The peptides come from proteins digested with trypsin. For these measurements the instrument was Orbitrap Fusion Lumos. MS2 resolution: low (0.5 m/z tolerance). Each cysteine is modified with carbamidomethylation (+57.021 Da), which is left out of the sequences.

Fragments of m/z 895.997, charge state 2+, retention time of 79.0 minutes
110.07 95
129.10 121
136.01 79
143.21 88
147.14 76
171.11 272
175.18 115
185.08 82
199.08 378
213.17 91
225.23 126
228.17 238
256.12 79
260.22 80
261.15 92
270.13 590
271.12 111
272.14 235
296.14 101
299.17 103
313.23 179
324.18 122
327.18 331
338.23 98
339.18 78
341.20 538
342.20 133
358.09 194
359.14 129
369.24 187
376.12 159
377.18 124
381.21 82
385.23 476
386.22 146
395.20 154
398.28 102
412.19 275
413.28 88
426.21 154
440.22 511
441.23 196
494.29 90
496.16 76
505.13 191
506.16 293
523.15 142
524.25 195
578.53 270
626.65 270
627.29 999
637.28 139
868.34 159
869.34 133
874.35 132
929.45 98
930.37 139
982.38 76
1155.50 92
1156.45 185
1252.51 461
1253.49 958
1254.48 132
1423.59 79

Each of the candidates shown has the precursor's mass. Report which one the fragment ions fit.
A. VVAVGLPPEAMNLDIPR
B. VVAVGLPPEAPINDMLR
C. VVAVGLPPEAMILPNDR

A - VVAVGLPPEAMNLDIPR. Matched b and y fragment ions: 12 for A, 10 for B and 10 for C.

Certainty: high, 99%
Assigned peaks: 171.11: a2, 175.18: y1, 199.08: b2, 270.13: b3, 272.14: y2, 341.20: a4, 369.24: b4, 385.23: y3, 386.22: y3+i, 398.28: a5, 426.21: b5, 578.53: y10²⁺, 627.29: y11²⁺, 929.45: y8, 1155.50: y10, 1252.51: y11